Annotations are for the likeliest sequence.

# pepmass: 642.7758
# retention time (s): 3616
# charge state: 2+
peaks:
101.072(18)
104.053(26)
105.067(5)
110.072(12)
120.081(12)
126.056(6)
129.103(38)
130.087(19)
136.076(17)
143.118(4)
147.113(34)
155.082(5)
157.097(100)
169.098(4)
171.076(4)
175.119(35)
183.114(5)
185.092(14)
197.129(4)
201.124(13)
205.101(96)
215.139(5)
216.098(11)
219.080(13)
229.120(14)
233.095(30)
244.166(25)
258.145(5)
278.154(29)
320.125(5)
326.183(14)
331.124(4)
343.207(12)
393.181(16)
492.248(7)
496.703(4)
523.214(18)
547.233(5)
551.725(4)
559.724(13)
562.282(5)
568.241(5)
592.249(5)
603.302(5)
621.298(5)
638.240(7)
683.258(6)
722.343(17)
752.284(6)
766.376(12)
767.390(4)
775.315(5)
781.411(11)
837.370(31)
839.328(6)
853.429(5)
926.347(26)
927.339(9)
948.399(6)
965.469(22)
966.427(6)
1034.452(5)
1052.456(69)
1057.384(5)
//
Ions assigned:
* 147.113 = y1 +K
* 278.154 = y2 +M
* 393.181 = y3 +D
* 492.248 = y4 +V
* 621.298 = y5 +E
* 722.343 = y6 +T
* 837.370 = y7 +D
* 1052.456 = y9 +SQ
* 592.249 = y10²⁺ +M
* 233.095 = b2 +TM
* 320.125 = b3 +S
* 129.103 = y1-H2O
* 130.087 = y1-NH3
* 948.399 = y8-NH3
* 1034.452 = y9-H2O
* 205.101 = a2
* 201.124 = int(EV-CO)
* 216.098 = int(SQ)
* 219.080 = int(MS)
* 229.120 = int(EV)
* 331.124 = int(SQD)
* 101.072 = Imm-Q
* 104.053 = Imm-M
Match: TMSQDTEVDMK
Match probability: 99%
PTMs: none
Error: -0.2 ppm
Intensity explained: 52%
Bonds covered: 10 of 10
Protein match: Amino acid transporter heavy chain SLC3A2 (SLC3A2, P08195)
Organism: Homo sapiens
Residues the ladder does not order: none

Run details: Sampled organism(s): Homo sapiens. Sample conditions: material: cell line; strain: OVISE. Fragmentation was carried out by HCD.